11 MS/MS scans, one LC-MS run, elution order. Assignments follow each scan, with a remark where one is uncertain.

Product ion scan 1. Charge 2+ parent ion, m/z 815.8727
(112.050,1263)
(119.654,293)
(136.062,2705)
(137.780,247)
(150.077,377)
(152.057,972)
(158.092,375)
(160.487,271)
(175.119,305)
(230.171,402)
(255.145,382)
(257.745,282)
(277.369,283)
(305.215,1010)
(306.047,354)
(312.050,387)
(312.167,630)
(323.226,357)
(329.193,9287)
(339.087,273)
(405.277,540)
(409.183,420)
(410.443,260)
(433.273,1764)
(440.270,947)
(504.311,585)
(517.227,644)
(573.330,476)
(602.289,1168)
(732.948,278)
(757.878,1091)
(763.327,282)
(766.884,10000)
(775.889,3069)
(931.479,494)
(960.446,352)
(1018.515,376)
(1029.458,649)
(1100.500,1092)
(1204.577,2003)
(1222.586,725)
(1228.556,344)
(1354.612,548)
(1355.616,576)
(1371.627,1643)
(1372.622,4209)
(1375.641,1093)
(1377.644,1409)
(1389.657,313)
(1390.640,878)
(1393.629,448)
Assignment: [+304.2071]-QAS[+79.9663]QTESADGPR, 98%
Mass error: -0.7 ppm
Protein match: KICSTOR complex protein SZT2 (SZT2, Q5T011)
Protein positions: 1223-1234
Fragment annotation: y1-NH3 = 158.092, y1 = 175.119, y2-NH3 = 255.145, intact tag = 305.215, y3-NH3 = 312.167, y3 = 329.193, a1 = 405.277, b1 = 433.273, b2 = 504.311, b3-H3PO4 = 573.330, y6 = 602.289, precursor-H3PO4(2+) = 766.884, b6-H3PO4 = 931.479, y9 = 960.446, b7-H3PO4 = 1018.515, b6 = 1029.458, y11-H3PO4 = 1100.500, b9-H3PO4 = 1204.577

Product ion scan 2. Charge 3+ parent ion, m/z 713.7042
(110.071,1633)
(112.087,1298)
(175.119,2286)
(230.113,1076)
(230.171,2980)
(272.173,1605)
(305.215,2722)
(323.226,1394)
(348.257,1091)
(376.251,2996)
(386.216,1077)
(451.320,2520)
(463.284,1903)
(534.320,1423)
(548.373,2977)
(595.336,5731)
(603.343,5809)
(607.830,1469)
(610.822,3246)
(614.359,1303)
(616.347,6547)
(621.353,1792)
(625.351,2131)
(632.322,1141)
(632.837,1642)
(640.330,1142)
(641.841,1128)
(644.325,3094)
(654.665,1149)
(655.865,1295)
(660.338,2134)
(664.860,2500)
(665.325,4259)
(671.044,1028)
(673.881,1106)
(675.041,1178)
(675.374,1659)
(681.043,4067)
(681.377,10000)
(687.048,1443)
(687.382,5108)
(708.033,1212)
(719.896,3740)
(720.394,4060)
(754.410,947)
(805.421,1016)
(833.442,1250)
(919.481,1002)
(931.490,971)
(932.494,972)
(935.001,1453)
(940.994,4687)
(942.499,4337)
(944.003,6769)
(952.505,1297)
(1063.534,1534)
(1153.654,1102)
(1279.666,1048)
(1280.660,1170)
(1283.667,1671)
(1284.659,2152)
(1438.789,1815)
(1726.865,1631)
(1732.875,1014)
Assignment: [+304.2071]-ASAS[+79.9663]PSTSSTSSRPK[+304.2071], 90%
Mass error: +2.0 ppm
Protein match: Phosphatase and actin regulator 2 (PHACTR2, O75167)
Protein positions: 234-248
Fragment annotation: imm(R-NH3) = 112.087, intact tag = 305.215, a1 = 348.257, b1 = 376.251, y1 = 451.320, b2 = 463.284, b3 = 534.320, y2 = 548.373, b4-H3PO4 = 603.343, precursor-H3PO4(3+) = 681.043, precursor-NH3(3+) = 708.033, y11(2+) = 719.896, y11(2+) M+1 = 720.394, y12-H3PO4(2+) = 754.410, y14-H3PO4(2+) = 833.442, y8 = 1153.654, y11 = 1438.789

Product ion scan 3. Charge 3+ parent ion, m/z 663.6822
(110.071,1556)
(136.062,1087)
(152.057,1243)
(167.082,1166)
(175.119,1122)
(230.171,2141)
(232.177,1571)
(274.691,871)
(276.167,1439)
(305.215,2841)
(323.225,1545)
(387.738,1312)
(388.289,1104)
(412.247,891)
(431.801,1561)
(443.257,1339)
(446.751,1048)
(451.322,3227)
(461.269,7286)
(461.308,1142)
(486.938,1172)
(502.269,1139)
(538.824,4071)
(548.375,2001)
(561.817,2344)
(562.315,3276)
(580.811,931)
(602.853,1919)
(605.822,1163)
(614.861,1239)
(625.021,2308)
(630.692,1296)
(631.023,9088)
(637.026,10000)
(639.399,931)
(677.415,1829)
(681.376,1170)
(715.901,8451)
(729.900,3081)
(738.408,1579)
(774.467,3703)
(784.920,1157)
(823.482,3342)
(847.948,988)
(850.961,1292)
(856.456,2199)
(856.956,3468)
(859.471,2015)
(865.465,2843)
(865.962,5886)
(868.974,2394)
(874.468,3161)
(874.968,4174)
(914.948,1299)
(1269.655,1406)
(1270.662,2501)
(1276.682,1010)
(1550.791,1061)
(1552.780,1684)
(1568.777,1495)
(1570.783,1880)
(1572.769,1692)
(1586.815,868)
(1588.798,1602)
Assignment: [+304.2071]-SS[+79.9663]PEQPRPSTSK[+304.2071], 95%
Mass error: +1.1 ppm
Protein match: Protein PML (PML, P29590)
Protein positions: 504-515
Fragment annotation: intact tag = 305.215, y5(2+) = 412.247, y1 = 451.322, b2-H3PO4 = 461.269, y7(2+) = 538.824, y8(2+) = 602.853, precursor-H3PO4(3+) = 631.023, y3 = 639.399, y10(2+) = 715.901, y5 = 823.482

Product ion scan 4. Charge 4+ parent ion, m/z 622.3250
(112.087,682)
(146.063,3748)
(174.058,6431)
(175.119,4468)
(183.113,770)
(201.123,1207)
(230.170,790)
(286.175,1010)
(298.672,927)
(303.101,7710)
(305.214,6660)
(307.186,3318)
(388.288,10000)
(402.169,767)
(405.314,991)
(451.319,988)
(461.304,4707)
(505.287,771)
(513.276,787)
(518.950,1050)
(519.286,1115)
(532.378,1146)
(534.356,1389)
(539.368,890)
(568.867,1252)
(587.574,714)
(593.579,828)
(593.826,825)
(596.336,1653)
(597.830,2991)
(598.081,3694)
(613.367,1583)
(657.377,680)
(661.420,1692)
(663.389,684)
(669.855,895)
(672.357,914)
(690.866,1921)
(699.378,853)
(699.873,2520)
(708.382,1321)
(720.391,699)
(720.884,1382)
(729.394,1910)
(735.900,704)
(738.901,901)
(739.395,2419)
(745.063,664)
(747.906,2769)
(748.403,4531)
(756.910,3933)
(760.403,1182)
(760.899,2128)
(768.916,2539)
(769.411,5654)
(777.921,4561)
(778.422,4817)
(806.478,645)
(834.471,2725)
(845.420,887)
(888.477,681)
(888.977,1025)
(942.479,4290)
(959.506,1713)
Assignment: [+42.0106]-MEVK[+304.2071]PPPGRPQPDS[+79.9663]GRRR, 90%
Mass error: +0.4 ppm
Protein match: Heterogeneous nuclear ribonucleoprotein A3 (HNRNPA3, P51991)
Protein positions: 1-18
Fragment annotation: imm(R-NH3) = 112.087, a1 = 146.063, b1 = 174.058, y1 = 175.119, b2 = 303.101, intact tag = 305.214, y5-H3PO4(2+) = 307.186, b3 = 402.169, PPPGR internal = 505.287, precursor-H3PO4(4+) = 597.830, precursor-H3PO4(4+) M+1 = 598.081, y5-H3PO4 = 613.367, EVK[+304.2071] internal = 661.420, y13-H3PO4(2+) = 729.394, y14-H3PO4(2+) = 777.921, y14-H3PO4(2+) M+1 = 778.422, a4 = 806.478, b4 = 834.471, b13(2+) = 888.477, b13(2+) M+1 = 888.977

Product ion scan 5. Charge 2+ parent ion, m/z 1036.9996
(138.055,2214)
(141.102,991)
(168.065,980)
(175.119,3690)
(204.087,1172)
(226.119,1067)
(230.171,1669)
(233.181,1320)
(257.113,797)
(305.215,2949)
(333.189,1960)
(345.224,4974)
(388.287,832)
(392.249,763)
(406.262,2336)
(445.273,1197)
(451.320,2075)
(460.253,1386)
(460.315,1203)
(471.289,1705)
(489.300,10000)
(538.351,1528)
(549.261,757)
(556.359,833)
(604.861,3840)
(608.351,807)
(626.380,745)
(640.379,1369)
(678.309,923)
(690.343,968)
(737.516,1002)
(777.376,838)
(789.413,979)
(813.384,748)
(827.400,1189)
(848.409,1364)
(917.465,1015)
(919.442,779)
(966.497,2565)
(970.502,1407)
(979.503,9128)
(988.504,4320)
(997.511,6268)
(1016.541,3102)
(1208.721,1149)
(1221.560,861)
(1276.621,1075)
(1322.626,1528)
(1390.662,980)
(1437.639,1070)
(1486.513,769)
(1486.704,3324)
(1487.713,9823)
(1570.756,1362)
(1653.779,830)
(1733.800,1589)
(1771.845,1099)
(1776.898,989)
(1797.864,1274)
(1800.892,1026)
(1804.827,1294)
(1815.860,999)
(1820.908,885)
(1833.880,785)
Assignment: [+304.2071]-TT[+79.9663]PNSGDVQVTEDAVR, 98%
Mass error: +4.8 ppm
Protein match: General transcription factor IIF subunit 1 (GTF2F1, P35269)
Protein positions: 445-460
Fragment annotation: y1 = 175.119, intact tag = 305.215, y3 = 345.224, b1 = 406.262, y4 = 460.253, b2-H3PO4 = 489.300, y6 = 690.343, y7 = 789.413, y8 = 917.465, y9 = 1016.541, y14 = 1486.704, b15-H3PO4 = 1800.892

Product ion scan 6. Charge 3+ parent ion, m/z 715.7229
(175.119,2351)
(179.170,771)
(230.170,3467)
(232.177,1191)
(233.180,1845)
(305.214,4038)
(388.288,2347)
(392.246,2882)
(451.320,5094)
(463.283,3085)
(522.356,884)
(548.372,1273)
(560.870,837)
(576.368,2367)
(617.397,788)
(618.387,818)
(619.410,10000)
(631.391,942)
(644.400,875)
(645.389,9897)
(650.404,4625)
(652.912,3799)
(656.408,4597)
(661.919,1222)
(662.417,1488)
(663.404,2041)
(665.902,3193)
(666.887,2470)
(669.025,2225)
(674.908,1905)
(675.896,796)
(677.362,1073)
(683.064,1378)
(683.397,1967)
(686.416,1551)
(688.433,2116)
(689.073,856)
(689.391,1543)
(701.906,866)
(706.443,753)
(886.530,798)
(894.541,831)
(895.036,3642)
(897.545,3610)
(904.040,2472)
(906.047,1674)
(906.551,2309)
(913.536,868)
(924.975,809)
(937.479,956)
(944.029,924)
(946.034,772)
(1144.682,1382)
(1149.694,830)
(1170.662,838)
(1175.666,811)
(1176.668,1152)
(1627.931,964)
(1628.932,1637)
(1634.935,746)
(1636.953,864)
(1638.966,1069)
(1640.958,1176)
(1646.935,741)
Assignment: [+304.2071]-SALS[+79.9663]PSK[+304.2071]S[+79.9663]PAK[+304.2071], 95%
Mass error: +0.2 ppm
Fragment annotation: intact tag = 305.214, b1 = 392.246, y1 = 451.320, b2 = 463.283, y2 = 522.356, a3 = 548.372, y5-H3PO4(2+) = 560.870, b3 = 576.368, PSK[+304.2071] internal = 617.397, y3 = 619.410, b7-H3PO4(2+) = 631.391, b4-H3PO4 = 645.389, y7-H3PO4(2+) = 652.912, precursor-H3PO4(3+) = 683.064, precursor-H3PO4(3+) M+1 = 683.397, y4-H3PO4 = 688.433, y7(2+) = 701.906

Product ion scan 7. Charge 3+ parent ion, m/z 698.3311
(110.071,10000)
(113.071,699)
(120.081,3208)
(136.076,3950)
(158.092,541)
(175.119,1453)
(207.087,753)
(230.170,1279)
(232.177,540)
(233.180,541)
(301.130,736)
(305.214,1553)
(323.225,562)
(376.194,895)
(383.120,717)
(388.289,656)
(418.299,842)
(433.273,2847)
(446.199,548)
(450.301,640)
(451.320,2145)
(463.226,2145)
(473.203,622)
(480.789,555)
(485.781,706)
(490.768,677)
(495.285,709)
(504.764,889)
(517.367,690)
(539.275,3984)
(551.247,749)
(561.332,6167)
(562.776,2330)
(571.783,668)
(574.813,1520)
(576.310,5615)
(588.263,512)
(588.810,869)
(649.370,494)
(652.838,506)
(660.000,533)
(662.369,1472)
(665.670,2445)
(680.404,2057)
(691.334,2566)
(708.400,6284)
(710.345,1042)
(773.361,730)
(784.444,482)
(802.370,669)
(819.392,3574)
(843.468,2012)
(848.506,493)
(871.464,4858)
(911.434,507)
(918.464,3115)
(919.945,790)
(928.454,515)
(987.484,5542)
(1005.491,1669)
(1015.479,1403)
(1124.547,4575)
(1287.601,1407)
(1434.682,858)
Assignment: [+304.2071]-QQFYHS[+79.9663]VQDLSGGSR, 99%
Mass error: +0.7 ppm
Protein match: Serine/threonine-protein kinase A-Raf (ARAF, P10398)
Protein positions: 152-166
Fragment annotation: imm(H) = 110.071, imm(F) = 120.081, imm(Y) = 136.076, y1-NH3 = 158.092, y1 = 175.119, YH internal = 301.130, intact tag = 305.214, y4 = 376.194, b1 = 433.273, y5-NH3 = 446.199, y5 = 463.226, b5(2+) = 504.764, b6-H3PO4(2+) = 539.275, b2 = 561.332, y11-H3PO4(2+) = 562.776, y6 = 576.310, b6(2+) = 588.263, b7-H3PO4(2+) = 588.810, b8-H3PO4(2+) = 652.838, precursor-H3PO4(3+) = 665.670, a3 = 680.404, y7 = 691.334, b3 = 708.400, y8-NH3 = 802.370, y8 = 819.392, a4 = 843.468, b4 = 871.464, y9 = 918.464, y10-H3PO4 = 987.484, y11-H3PO4 = 1124.547, y12-H3PO4 = 1287.601, y13-H3PO4 = 1434.682

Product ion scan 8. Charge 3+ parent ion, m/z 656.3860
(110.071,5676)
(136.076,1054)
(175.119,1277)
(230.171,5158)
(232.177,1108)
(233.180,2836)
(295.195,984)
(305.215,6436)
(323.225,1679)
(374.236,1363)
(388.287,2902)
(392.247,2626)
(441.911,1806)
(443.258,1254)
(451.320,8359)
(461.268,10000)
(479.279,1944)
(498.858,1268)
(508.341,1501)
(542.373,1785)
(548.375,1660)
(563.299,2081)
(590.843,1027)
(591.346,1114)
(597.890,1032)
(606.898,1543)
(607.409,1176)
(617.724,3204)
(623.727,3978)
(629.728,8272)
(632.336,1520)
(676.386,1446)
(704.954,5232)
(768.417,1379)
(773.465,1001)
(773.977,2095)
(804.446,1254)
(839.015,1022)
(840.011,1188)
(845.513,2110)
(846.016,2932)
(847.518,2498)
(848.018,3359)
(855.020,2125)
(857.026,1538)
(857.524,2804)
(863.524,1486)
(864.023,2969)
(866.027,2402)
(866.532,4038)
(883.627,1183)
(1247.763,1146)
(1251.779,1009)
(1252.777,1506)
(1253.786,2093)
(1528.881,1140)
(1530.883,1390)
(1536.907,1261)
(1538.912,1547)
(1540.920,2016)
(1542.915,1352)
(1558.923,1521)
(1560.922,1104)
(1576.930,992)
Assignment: [+304.2071]-SS[+79.9663]PVESLK[+304.2071]K[+304.2071], 55% or [+304.2071]-SSPVES[+79.9663]LK[+304.2071]K[+304.2071], 45%
The site of the modification is ambiguous.
Protein match: Eukaryotic translation initiation factor 4E transporter (EIF4ENIF1, Q9NRA8)
Protein positions: 77-85
Fragment annotation (first sequence): intact tag = 305.215, b1 = 392.247, y1 = 451.320, b2-H3PO4 = 461.268, y3(2+) = 498.858, y4(2+) = 542.373, y5-H2O(2+) = 597.890, y5(2+) = 606.898, precursor-H3PO4(3+) = 623.727, y7(2+) = 704.954, y2 = 883.627

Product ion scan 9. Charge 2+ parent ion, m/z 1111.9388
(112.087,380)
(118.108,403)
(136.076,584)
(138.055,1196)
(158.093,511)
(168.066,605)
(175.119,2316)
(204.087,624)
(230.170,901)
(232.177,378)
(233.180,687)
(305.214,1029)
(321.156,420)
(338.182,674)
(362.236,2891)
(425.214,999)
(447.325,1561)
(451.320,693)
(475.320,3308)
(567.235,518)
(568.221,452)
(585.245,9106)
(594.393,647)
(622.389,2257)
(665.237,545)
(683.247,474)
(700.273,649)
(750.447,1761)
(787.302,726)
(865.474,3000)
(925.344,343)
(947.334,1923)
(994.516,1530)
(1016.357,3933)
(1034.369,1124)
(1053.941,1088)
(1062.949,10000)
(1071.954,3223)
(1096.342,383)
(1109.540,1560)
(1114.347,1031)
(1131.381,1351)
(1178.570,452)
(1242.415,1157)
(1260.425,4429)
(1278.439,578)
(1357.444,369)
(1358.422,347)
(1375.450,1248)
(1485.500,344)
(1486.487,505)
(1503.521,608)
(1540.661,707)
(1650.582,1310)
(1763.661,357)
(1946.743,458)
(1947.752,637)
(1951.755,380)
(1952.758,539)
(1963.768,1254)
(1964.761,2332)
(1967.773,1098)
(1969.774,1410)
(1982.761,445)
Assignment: [+304.2071]-GLFQDEDS[+79.9663]C[+57.0215]SDC[+57.0215]SYR, 99%
Mass error: +0.6 ppm
Protein match: SHC SH2 domain-binding protein 1 (SHCBP1, Q8NEM2)
Protein positions: 35-49
Fragment annotation: imm(R-NH3) = 112.087, imm(Y) = 136.076, y1-NH3 = 158.093, y1 = 175.119, intact tag = 305.214, y2-NH3 = 321.156, y2 = 338.182, b1 = 362.236, y3 = 425.214, a2 = 447.325, b2 = 475.320, y4-H2O = 567.235, y4-NH3 = 568.221, y4 = 585.245, a3 = 594.393, b3 = 622.389, y5-NH3 = 683.247, y5 = 700.273, b4 = 750.447, y6 = 787.302, b5 = 865.474, y7 = 947.334, b6 = 994.516, y8-H3PO4 = 1016.357, precursor-H3PO4(2+) = 1062.949, b7 = 1109.540, y9-H3PO4 = 1131.381, b8-H3PO4 = 1178.570, y10-H3PO4 = 1260.425, y11-H3PO4 = 1375.450, y12-H3PO4 = 1503.521, b11-H3PO4 = 1540.661, y13-H3PO4 = 1650.582, y14-H3PO4 = 1763.661

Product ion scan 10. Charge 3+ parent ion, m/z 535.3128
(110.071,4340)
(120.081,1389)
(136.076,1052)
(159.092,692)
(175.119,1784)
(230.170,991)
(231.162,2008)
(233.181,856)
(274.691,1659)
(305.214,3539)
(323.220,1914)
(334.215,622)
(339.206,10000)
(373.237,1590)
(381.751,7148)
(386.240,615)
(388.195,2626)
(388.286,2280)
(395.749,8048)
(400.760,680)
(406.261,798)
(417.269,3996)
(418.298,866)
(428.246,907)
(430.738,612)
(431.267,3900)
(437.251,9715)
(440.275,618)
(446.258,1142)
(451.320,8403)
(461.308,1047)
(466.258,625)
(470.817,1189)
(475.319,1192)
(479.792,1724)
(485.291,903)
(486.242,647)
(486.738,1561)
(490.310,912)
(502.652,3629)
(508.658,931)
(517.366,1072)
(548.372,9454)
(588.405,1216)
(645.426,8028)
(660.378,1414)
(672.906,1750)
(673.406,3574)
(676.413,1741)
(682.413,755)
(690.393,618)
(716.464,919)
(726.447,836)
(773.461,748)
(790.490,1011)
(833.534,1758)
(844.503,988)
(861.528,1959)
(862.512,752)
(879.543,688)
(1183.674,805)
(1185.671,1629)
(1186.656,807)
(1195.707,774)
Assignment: [+304.2071]-RFS[+79.9663]LAPPK[+304.2071], 99%
Mass error: +1.3 ppm
Protein match: Protein Daple (CCDC88C, Q9P219)
Protein positions: 1885-1892
Fragment annotation: imm(F) = 120.081, b1(2+) = 231.162, y2(2+) = 274.691, intact tag = 305.214, y3(2+) = 323.220, b3-H3PO4(2+) = 339.206, b3(2+) = 388.195, b4-H3PO4(2+) = 395.749, b5-H3PO4(2+) = 431.267, y1 = 451.320, b6-H3PO4(2+) = 479.792, precursor-H3PO4(3+) = 502.652, y2 = 548.372, y3 = 645.426, y4 = 716.464, b4-H3PO4 = 790.490, b5-H3PO4 = 861.528

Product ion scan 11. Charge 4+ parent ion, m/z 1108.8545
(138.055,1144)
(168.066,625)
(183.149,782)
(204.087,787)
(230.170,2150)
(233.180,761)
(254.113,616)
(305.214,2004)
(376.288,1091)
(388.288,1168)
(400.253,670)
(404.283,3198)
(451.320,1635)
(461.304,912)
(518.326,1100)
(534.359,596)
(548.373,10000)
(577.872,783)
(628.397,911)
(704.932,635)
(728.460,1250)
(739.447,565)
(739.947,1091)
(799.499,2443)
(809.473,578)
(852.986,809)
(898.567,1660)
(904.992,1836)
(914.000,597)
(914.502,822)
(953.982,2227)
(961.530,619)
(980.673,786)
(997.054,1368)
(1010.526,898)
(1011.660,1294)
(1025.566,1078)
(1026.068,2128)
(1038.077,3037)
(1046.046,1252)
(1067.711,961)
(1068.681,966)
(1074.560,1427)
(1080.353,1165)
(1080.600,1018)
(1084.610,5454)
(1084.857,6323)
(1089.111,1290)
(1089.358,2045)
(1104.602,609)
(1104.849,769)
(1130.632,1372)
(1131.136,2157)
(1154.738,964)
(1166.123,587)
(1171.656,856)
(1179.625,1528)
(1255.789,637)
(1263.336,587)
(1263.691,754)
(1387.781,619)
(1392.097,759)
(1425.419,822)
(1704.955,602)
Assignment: [+304.2071]-VGGPLAVLGPSRS[+79.9663]SEDLAGPLPSSVSSSSTTSSK[+304.2071]PK[+304.2071], 65% or [+304.2071]-VGGPLAVLGPSRSS[+79.9663]EDLAGPLPSSVSSSSTTSSK[+304.2071]PK[+304.2071], 20% or [+304.2071]-VGGPLAVLGPS[+79.9663]RSSEDLAGPLPSSVSSSSTTSSK[+304.2071]PK[+304.2071], 10%
The site of the modification is ambiguous.
Protein match: SH2B adapter protein 1 (SH2B1, Q9NRF2)
Protein positions: 113-148
Fragment annotation (first sequence): intact tag = 305.214, a1 = 376.288, b1 = 404.283, y1 = 451.320, b2 = 461.304, b3 = 518.326, y4(2+) = 534.359, y2 = 548.373, y5(2+) = 577.872, y6(2+) = 628.397, b12(2+) = 704.932, b5 = 728.460, b13-H3PO4(2+) = 739.447, b6 = 799.499, y10(2+) = 809.473, y11(2+) = 852.986, b7 = 898.567, b16-H3PO4(2+) = 904.992, b16(2+) = 953.982, b17-H3PO4(2+) = 961.530, y3 = 980.673, b18-H3PO4(2+) = 997.054, b17(2+) = 1010.526, b8 = 1011.660, b19-H3PO4(2+) = 1025.566, b19-H3PO4(2+) M+1 = 1026.068, y15(2+) = 1038.077, b18(2+) = 1046.046, y4 = 1067.711, b9 = 1068.681, b19(2+) = 1074.560, precursor-NH3(4+) = 1104.602, precursor-NH3(4+) M+1 = 1104.849, b21-H3PO4(2+) = 1130.632, b21-H3PO4(2+) M+1 = 1131.136, y5 = 1154.738, y18(2+) = 1171.656, b21(2+) = 1179.625, y6 = 1255.789, y11 = 1704.955

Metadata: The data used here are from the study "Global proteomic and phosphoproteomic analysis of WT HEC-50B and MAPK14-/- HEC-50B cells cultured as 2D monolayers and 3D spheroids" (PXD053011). Sample: Homo sapiens. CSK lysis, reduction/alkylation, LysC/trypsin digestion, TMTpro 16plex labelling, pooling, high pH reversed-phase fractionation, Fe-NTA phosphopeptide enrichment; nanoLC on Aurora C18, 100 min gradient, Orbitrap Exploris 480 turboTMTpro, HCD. Recorded for this sample: strain: HEC-50B; material: cells; time: 12 days culture; extract: phosphopeptides (Fe-NTA enrichment); mixed conditions: wild type and MAPK14 knockout, 2D monolayer and 3D spheroid; fraction: 2. The digest was prepared with trypsin. These are HCD spectra acquired on Orbitrap Exploris 480.